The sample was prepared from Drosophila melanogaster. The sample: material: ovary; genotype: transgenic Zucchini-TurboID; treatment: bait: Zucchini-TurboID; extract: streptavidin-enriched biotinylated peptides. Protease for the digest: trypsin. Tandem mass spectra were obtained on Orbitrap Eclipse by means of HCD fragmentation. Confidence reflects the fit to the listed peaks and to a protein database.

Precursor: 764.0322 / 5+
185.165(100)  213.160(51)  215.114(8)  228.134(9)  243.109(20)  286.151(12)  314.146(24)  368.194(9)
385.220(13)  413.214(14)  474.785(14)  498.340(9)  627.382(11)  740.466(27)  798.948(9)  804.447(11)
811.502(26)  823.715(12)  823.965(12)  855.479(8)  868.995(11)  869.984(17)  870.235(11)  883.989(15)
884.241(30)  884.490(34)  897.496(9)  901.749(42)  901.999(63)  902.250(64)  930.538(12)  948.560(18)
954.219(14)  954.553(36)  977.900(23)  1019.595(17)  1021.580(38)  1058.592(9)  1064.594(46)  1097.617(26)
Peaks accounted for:
498.340  y4
627.382  y5
740.466  y6
811.502  y7
948.560  y8
474.785  y8++
1019.595  y9
804.447  y15++
930.538  y25+++
954.219  y26+++
977.900  y27+++
1021.580  y28+++
1064.594  y29+++
1097.617  y30+++
213.160  b2
185.165  a2
228.134  int(QV)
243.109  int(AGGG)
954.553  y26+++ isotope
Candidate: LVAGGGAVEMAASQLLTRKQVKGPYTAVAHALEIIPR, 90%
Error: +0.1 ppm
Matched intensity: 54%
Bond coverage: 14 of 36
Protein match: T-complex protein 1 subunit gamma (CCT3, P48605)
Location: 409-445